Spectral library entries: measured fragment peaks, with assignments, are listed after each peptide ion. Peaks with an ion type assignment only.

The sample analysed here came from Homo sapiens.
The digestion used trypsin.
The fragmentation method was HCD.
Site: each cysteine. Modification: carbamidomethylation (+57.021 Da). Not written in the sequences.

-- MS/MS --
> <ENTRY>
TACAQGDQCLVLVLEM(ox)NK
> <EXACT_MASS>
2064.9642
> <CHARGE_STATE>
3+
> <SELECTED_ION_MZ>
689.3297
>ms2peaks
101.071 : 22 Imm-Q
129.102 : 51 y1-H2O
130.086 : 21 y1-NH3
133.043 : 48 Imm-C(cam)
147.113 : 37 y1
173.092 : 26 b2
185.165 : 52 LV-CO internal
213.160 : 38 LV internal
261.156 : 17 y2
408.194 : 31 y3
519.223 : 17 y4-H2O
532.212 : 19 b5
537.231 : 57 y4
586.323 : 31 y5-CH4SO
650.319 : 100 y5
685.386 : 32 y6-CH4SO
749.383 : 90 y6
798.468 : 43 y7-CH4SO
862.468 : 86 y7
961.538 : 38 y8
992.350 : 41 b9
Reliability: 0.99

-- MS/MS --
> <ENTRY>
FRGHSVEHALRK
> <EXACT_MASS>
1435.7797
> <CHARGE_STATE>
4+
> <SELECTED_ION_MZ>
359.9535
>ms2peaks
102.056 : 11 Imm-E
110.072 : 100 Imm-H
120.081 : 48 Imm-F
129.103 : 13 y1-H2O
159.113 : 20 SV-CO internal
187.108 : 7 SV internal
244.171 : 9 y4²⁺
249.632 : 15 b4²⁺
293.148 : 9 b5²⁺
303.214 : 7 y2
312.701 : 12 y5²⁺
355.450 : 14 precursor-H2O⁴⁺
355.701 : 11 precursor-H2O⁴⁺+i
407.204 : 12 b7²⁺
416.298 : 26 y3
470.274 : 9 y8²⁺
487.335 : 33 y4
498.257 : 7 b4
585.290 : 7 b5
624.395 : 10 y5
753.437 : 8 y6
813.401 : 14 b7
Reliability: 0.99

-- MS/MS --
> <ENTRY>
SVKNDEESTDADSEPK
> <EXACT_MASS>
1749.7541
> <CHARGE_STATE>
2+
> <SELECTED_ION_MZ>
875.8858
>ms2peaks
129.102 : 100 y1-H2O
159.112 : 10 a2
244.165 : 96 y2
355.199 : 9 y3-H2O
460.240 : 12 y4
646.300 : 13 y6
782.832 : 48 y14²⁺
949.403 : 12 y9
1078.460 : 11 y10
1322.512 : 12 y12
1436.546 : 34 y13
Reliability: 0.99